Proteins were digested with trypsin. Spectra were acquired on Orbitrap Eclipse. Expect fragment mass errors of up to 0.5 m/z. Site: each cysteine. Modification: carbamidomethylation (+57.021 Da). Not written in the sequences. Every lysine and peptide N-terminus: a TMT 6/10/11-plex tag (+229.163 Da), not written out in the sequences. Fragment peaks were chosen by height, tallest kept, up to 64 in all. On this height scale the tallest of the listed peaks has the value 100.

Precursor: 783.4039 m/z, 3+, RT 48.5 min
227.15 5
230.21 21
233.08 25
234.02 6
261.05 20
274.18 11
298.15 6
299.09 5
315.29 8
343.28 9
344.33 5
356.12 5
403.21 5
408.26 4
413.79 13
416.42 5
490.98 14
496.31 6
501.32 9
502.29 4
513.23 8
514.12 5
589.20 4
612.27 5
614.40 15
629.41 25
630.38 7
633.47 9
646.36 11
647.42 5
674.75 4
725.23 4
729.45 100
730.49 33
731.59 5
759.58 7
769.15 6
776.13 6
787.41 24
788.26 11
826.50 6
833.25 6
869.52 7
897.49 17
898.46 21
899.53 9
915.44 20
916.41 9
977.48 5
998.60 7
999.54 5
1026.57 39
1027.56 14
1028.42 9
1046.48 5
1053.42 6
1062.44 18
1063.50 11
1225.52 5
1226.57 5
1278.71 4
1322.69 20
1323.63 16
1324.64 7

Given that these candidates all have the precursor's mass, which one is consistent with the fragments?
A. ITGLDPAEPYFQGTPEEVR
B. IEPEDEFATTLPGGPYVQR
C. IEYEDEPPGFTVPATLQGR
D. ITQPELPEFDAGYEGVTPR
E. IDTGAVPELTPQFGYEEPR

Answer: A

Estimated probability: 0.99
Fragment ions:
274.18	y2
403.21	y3
629.41	y5
787.41	y7
915.44	y8
1062.44	y9
1225.52	y10
1322.69	y11
343.28	b1
501.32	b3
614.40	b4
729.45	b5
826.50	b6
413.79	b6 2+
897.49	b7
1026.57	b8
612.27	y5-NH3
898.46	y8-NH3
869.52	a7
998.60	a8
502.29	b3 M+1
630.38	y5 M+1
730.49	b5 M+1
788.26	y7 M+1
899.53	y8-NH3 M+1
916.41	y8 M+1
1027.56	b8 M+1
1063.50	y9 M+1
1226.57	y10 M+1
1323.63	y11 M+1